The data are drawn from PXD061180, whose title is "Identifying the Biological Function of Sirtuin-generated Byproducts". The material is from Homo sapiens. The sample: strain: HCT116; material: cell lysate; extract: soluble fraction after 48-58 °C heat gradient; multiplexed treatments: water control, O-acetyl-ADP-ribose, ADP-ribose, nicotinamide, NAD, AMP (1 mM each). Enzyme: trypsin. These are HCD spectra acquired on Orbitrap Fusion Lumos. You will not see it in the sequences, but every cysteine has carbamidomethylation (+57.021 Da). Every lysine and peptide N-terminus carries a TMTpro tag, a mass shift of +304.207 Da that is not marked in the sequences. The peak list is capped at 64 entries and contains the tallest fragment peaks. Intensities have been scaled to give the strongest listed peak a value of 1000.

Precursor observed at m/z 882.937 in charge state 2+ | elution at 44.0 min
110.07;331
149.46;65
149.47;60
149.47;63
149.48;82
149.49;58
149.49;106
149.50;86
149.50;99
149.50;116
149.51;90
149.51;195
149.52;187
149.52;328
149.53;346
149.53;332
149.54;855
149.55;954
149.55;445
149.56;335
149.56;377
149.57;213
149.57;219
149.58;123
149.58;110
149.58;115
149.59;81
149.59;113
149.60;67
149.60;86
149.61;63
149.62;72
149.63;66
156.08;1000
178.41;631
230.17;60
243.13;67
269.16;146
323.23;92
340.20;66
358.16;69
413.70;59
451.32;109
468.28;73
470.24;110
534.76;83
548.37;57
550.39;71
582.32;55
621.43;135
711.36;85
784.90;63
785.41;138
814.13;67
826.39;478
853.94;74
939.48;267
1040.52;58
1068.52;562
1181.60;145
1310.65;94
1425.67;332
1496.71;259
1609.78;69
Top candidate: YNEDLELEDAIH - 0.99
PTMs: only the fixed ones | Chemical formula: C71[13C]7H118N16[15N]2O28 | Share of listed intensity explained: 34% | From protein: Proteasome subunit alpha type-2 (PSMA2, P25787) | Residues: 178-189 | Residues whose order the peaks leave open: none
Peak assignments:
110.07;331 (immonium H)
149.46;65 (?)
149.47;60 (?)
149.47;63 (?)
149.48;82 (?)
149.49;58 (?)
149.49;106 (?)
149.50;86 (?)
149.50;99 (?)
149.50;116 (?)
149.51;90 (?)
149.51;195 (?)
149.52;187 (?)
149.52;328 (?)
149.53;346 (?)
149.53;332 (?)
149.54;855 (?)
149.55;954 (?)
149.55;445 (?)
149.56;335 (?)
149.56;377 (?)
149.57;213 (?)
149.57;219 (?)
149.58;123 (?)
149.58;110 (?)
149.58;115 (?)
149.59;81 (?)
149.59;113 (?)
149.60;67 (?)
149.60;86 (?)
149.61;63 (?)
149.62;72 (?)
149.63;66 (?)
156.08;1000 (y1)
178.41;631 (?)
230.17;60 (?)
243.13;67 (?)
269.16;146 (y2)
323.23;92 (?)
340.20;66 (y3)
358.16;69 (int EDL)
413.70;59 (y7^2+)
451.32;109 (?)
468.28;73 (b1)
470.24;110 (y8^2+)
534.76;83 (?)
548.37;57 (?)
550.39;71 (?)
582.32;55 (b2)
621.43;135 (?)
711.36;85 (b3)
784.90;63 (?)
785.41;138 (?)
814.13;67 (?)
826.39;478 (b4)
853.94;74 (?)
939.48;267 (b5)
1040.52;58 (a6)
1068.52;562 (b6)
1181.60;145 (b7)
1310.65;94 (b8)
1425.67;332 (b9)
1496.71;259 (b10)
1609.78;69 (?)